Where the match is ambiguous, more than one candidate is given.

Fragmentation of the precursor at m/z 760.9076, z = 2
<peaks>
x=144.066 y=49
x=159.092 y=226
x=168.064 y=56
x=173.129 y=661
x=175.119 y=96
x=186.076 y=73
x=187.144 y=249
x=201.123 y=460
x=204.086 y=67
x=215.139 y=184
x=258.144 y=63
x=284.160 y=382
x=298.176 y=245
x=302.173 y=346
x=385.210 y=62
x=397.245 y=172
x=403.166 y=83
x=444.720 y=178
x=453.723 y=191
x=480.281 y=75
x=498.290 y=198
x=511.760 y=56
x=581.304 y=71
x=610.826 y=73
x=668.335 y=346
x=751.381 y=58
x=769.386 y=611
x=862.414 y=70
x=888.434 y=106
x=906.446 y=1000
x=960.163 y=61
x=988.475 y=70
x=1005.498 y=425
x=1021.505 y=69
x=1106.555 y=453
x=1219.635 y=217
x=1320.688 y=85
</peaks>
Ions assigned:
m/z 906.446: y_8
m/z 173.129: a_2
m/z 769.386: y_7
m/z 201.123: b_2
m/z 1106.555: y_10
m/z 1005.498: y_9
m/z 284.160: b_3-18
m/z 668.335: y_6
m/z 302.173: b_3
m/z 187.144: internal LT-28
m/z 1219.635: y_11
m/z 498.290: b_5-18
m/z 453.723: y_8(2+)
m/z 215.139: internal LT
m/z 444.720: y_8-18(2+)
m/z 397.245: b_4-18
m/z 888.434: y_8-18
m/z 175.119: y_1
m/z 1320.688: y_12
m/z 581.304: y_5
m/z 988.475: y_9-17
m/z 751.381: y_7-18
Candidate sequences:
#1 SLTLTVHTSYVGSR: 0.99
Molecular formula: C66H109N19O22 | Precursor mass error: +0.8 ppm | Intensity explained: 83% | Bond coverage: 9 of 13 | Stretches of unproven order: S1-L2, Y10-S13

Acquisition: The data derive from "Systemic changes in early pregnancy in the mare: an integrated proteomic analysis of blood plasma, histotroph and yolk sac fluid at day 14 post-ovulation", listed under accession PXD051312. The material is from Equus caballus. Proteolysis was carried out with trypsin. Dissociation method: HCD.